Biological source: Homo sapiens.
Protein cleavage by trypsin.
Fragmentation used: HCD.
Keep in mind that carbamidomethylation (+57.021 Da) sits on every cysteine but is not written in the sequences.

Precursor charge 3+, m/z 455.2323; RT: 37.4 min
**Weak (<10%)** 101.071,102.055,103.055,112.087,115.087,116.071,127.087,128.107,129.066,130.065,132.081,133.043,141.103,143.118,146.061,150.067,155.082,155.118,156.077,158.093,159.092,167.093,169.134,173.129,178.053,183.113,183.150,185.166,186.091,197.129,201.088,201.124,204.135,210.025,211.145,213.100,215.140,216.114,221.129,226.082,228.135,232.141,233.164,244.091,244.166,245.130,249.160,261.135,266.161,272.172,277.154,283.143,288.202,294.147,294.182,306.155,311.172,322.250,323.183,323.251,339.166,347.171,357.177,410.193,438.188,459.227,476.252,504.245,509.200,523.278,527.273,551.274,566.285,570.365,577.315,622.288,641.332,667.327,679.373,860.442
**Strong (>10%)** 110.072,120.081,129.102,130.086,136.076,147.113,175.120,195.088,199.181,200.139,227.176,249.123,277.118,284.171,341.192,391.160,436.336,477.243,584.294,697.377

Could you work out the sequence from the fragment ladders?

The neutral mass calculated from the precursor m/z 455.2323 and charge 3+ is 1362.675 Da.

Here is the y series, read from the C-terminus and starting from water plus a proton (19.018):
y1 147.113: +128.095 = K
y2 284.171: +137.058 = H
y3 341.192: +57.021 = G
y4 527.273: +186.081 = W
y5 584.294: +57.021 = G
y6 697.377: +113.083 = L/I
y7 860.442: +163.065 = Y
What is left from the last y ion to MH+: 503.24 = a gap, left open

b series, N-terminal residue first, counted from a proton (1.007):
b2 277.118: +276.111 = a gap (could be E + F, in either order)
b3 391.160: +114.042 = N
b4 504.245: +113.085 = L/I

Reading, N- to C-terminus: [276.111]NLYLGWGHK (unresolved stretches are given as masses). Read L as L or I.

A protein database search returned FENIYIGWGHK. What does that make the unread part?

276.111 Da is FE, whose residues add up to 276.111.
Its calculated mass is 1362.672 Da, and the precursor gives 1362.675.

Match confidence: 99%
Marked peaks: imm E 102.06; imm H 110.07; imm F 120.08; y1-H2O 129.10; y1-NH3 130.09; imm Y 136.08; y1 147.11; imm W 159.09; internal-GH-CO 167.09; internal-GH 195.09; internal-NI-CO 200.14; internal-EN-H2O 226.08; internal-NI 228.14; internal-EN 244.09; a2 249.12; internal-IY-CO 249.16; y2-H2O 266.16; b2 277.12; internal-IY 277.15; y2 284.17; y3-H2O 323.18; internal-ENI-H2O 339.17; y3 341.19; internal-ENI 357.18; b3 391.16; internal-GWGH 438.19; a4 476.25; b4 504.25; y4 527.27; y5 584.29; y6 697.38; y7 860.44